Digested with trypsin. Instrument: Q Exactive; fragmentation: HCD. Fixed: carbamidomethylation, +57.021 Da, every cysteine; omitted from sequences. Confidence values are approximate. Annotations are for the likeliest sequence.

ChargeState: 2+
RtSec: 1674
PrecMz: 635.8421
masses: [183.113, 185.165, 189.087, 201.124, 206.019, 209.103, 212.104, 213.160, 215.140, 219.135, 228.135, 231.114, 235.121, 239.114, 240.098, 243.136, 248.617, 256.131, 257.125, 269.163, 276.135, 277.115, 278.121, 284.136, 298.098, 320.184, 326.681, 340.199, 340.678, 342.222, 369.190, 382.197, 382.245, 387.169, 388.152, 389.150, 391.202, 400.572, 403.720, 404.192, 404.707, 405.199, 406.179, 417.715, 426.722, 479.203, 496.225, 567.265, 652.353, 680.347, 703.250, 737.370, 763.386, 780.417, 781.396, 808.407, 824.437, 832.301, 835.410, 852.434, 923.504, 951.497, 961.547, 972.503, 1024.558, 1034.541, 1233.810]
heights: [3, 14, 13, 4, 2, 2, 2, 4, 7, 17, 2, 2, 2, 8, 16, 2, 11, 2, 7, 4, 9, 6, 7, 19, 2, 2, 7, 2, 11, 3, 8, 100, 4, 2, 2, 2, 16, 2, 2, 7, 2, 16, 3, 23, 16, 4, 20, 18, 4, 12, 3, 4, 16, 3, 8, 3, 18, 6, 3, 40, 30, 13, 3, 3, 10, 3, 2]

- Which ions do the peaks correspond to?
  219.135 y2 +SL | 320.184 y3 +T | 496.225 b4 | 567.265 b5 +A | 680.347 b6 +L | 340.678 b6²⁺ | 781.396 b7 +T | 391.202 b7²⁺ | 852.434 b8 +A | 426.722 b8²⁺ | 951.497 b9 +V | 201.124 y2-H2O | 479.203 b4-NH3 | 763.386 b7-H2O | 382.197 b7-H2O²⁺ | 835.410 b8-NH3 | 417.715 b8-H2O²⁺ | 1034.541 b10-H2O | 652.353 a6 | 824.437 a8 | 923.504 a9 | 189.087 internal TS | 215.140 internal LT

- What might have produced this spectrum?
  RSHDALTAVTSL, near certain

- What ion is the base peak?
  At m/z 382.197 the ion is b7-H2O²⁺, which denotes the first 7 residues (RSHDALT), charge 2+ after loss of water.